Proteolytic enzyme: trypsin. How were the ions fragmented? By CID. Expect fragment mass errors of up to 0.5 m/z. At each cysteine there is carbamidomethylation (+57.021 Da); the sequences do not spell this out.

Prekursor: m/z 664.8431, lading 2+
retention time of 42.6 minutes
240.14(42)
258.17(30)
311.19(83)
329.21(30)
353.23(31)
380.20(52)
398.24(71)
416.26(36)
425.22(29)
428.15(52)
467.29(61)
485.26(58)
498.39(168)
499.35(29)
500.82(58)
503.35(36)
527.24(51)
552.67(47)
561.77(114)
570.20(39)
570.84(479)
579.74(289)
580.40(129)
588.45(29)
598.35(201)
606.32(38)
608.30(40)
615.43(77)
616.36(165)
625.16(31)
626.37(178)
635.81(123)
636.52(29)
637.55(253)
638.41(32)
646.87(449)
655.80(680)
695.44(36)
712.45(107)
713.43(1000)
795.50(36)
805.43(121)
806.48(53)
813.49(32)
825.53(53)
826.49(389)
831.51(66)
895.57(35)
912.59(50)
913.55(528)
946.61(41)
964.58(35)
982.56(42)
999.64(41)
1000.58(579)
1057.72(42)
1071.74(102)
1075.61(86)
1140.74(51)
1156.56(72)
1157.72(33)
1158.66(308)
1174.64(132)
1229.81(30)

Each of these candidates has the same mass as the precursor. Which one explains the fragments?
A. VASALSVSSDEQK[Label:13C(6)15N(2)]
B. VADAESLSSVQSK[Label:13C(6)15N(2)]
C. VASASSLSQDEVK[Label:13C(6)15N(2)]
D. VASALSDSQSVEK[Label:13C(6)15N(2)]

Choose C, VASASSLSQDEVK[Label:13C(6)15N(2)]. b and y ions that find a matching peak: 11 for A, 5 for B, 21 for C and 12 for D.

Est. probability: 0.99
Labelled peaks:
240.14 b3-H2O
258.17 b3
311.19 b4-H2O
329.21 b4
398.24 b5-H2O
416.26 b5
485.26 b6-H2O
498.39 y4
499.35 y4 isotope
500.82 y9++
503.35 b6
570.84 y11-H2O++
579.74 y11++
588.45 a7
598.35 b7-H2O
608.30 y5-H2O
615.43 y12++
616.36 b7
626.37 y5
655.80 parent-H2O++
695.44 y6-H2O
713.43 y6
813.49 b9-H2O
826.49 y7
831.51 b9
895.57 y8-H2O
913.55 y8
946.61 b10
982.56 y9-H2O
1000.58 y9
1071.74 y10
1075.61 b11
1156.56 b12-H2O
1158.66 y11
1174.64 b12
1229.81 y12